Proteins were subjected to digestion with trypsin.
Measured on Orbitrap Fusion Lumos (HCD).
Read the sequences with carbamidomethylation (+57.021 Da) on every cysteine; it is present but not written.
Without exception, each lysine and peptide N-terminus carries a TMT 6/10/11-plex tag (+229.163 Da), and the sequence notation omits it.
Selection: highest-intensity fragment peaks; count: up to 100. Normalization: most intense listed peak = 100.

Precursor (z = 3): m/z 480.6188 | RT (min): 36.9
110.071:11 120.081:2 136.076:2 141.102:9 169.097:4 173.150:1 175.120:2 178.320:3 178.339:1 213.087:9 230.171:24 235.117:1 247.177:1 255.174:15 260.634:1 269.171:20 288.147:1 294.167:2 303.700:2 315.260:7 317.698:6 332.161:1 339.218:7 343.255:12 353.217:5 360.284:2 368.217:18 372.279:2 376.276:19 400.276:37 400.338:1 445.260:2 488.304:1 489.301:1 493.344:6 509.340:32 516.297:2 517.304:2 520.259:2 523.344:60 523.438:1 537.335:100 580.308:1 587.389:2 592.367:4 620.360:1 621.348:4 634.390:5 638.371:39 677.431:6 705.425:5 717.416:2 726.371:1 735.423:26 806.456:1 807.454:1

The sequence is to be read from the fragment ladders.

The precursor is at m/z 480.6188, its charge is 3+, and its neutral mass is 1438.835 Da.

y series from the C-terminal end, starting value H2O + H+ (19.018):
y1 376.276: +357.258 = K(+229.16)
y2 523.344: +147.068 = F
y3 638.371: +115.027 = a mass that would fit D
y4 735.423: +97.052 = P
y5 806.456: +71.033 = A
Gap between the last y ion and the whole peptide (MH+): 633.39 = a gap that this step does not resolve

From a start of one proton (1.007), the b ions read from the N-terminal end:
b1 343.255: +342.248 = L/I with the terminal +229.16
b2 400.276: +57.021 = G
b3 537.335: +137.059 = H
b4 634.390: +97.055 = P
b5 705.425: +71.035 = A

Together the steps give LGHPAP[gap 115.027]FK, with each open stretch written as its mass. L = Leu or Ile.

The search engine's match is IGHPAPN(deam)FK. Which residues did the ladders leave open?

115.027 = N(deam) (calculated 115.027)
The whole peptide comes to 1438.834 Da, against 1438.835 measured.

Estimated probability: 99%
Peak assignments:
  376.276 y1 +K
  523.344 y2 +F
  638.371 y3 +N(deam)
  735.423 y4 +P
  368.217 y4^2+
  806.456 y5 +A
  343.255 b1 +I
  400.276 b2 +G
  537.335 b3 +H
  269.171 b3^2+
  634.390 b4 +P
  317.698 b4^2+
  705.425 b5 +A
  353.217 b5^2+
  620.360 y3-H2O
  621.348 y3-NH3
  717.416 y4-H2O
  315.260 a1
  372.279 a2
  509.340 a3
  677.431 a5
  141.102 int(PA-CO)
  169.097 int(PA)
  213.087 int(PN(deam))
  110.071 H immonium
  120.081 F immonium
  230.171 tag ion
  807.454 y5 isotope